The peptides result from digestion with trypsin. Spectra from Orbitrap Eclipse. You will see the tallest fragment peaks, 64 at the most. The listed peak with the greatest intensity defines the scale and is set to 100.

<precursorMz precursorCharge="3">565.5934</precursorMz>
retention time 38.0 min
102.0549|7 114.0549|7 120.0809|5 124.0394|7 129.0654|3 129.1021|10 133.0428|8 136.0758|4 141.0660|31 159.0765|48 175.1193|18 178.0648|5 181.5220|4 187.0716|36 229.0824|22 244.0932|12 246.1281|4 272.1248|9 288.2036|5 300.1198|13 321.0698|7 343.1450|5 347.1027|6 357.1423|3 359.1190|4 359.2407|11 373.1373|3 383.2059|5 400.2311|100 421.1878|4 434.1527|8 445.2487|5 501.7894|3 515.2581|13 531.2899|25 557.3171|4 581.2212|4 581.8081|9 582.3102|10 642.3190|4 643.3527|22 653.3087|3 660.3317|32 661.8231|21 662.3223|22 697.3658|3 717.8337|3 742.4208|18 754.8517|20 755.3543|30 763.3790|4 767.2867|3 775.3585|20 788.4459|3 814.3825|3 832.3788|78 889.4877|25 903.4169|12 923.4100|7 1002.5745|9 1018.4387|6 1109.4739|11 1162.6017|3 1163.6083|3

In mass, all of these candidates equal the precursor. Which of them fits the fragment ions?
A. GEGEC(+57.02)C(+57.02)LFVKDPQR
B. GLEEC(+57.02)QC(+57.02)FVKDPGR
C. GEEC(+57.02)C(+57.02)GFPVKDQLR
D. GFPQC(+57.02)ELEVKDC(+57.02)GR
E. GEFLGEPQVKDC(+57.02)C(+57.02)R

A
Compare the matched b and y ions: 16 for A, 1 for B, 7 for C, 2 for D and 3 for E.

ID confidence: 0.99
Matched peaks: 102.0549 = immonium E, 120.0809 = immonium F, 133.0428 = immonium C(cam), 159.0765 = a2, 175.1193 = y1, 187.0716 = b2, 244.0932 = b3, 321.0698 = internal C(+57.02)C(+57.02), 347.1027 = internal GEC(+57.02), 373.1373 = b4, 383.2059 = y3-NH3, 400.2311 = y3, 421.1878 = internal C(+57.02)LF, 434.1527 = internal C(+57.02)C(+57.02)L, 445.2487 = y7++, 501.7894 = y8++, 515.2581 = y4, 581.2212 = internal C(+57.02)C(+57.02)LF, 581.8081 = y9++, 582.3102 = y9++ isotope, 643.3527 = y5, 653.3087 = y10-NH3++, 661.8231 = y10++, 662.3223 = y10++ isotope, 717.8337 = y11-NH3++, 742.4208 = y6, 754.8517 = y12++, 755.3543 = y12++ isotope, 889.4877 = y7, 1002.5745 = y8, 1162.6017 = y9, 1163.6083 = y9 isotope